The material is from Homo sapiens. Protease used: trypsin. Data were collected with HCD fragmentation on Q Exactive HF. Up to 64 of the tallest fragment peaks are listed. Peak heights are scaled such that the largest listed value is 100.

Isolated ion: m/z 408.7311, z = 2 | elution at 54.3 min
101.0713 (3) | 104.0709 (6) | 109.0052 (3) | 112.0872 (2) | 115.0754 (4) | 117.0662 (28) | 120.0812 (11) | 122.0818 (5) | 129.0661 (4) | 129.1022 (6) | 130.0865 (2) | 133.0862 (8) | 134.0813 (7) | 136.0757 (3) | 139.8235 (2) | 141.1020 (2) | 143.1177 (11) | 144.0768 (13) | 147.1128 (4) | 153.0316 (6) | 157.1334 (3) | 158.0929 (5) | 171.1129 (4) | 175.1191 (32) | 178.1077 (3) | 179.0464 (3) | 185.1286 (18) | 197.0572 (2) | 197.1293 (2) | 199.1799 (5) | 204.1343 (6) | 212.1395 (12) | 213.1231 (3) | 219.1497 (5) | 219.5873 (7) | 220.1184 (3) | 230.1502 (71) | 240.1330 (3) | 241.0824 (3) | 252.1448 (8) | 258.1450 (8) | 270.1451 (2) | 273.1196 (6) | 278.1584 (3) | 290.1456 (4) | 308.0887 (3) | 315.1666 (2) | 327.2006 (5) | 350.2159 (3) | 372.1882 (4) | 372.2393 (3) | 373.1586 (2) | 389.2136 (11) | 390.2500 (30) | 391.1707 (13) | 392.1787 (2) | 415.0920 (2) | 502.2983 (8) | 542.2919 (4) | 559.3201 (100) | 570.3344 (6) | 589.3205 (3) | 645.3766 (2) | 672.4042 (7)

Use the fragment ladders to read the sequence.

Charge 2+ and m/z 408.7311 put the neutral mass of the precursor at 815.448 Da.

y-ion ladder, read starting at the C-terminus, from H2O plus a proton (19.018):
y1 175.1191: +156.1013 = R
y2 290.1456: +115.0265 = D
y3 389.2136: +99.0680 = V
y4 502.2983: +113.0847 = L/I
y5 559.3201: +57.0218 = G
y6 672.4042: +113.0841 = L/I
Between the last y ion and the whole peptide (MH+): 144.05 = S with the terminal +57.02

The b ions, taken from the N-terminus, build up from a proton (1.007):
b2 258.1450: +257.1377 = a gap (could be E + K, or R + T, in either order)
b3 315.1666: +57.0216 = G

Calculated mass 815.450 Da; matched peptide [Carbamidomethyl]-SLGLVDR. Telling L from I takes more than these masses.

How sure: strong, 85%
Ion assignments: 112.09 is immonium R-NH3; 117.07 is a1; 143.12 is int LG-CO; 158.09 is y1-NH3; 171.11 is int LG; 175.12 is y1; 230.15 is a2; 240.13 is b2-H2O; 258.15 is b2; 273.12 is y2-NH3; 290.15 is y2; 315.17 is b3; 372.19 is y3-NH3; 389.21 is y3; 502.30 is y4; 542.29 is y5-NH3; 559.32 is y5; 672.40 is y6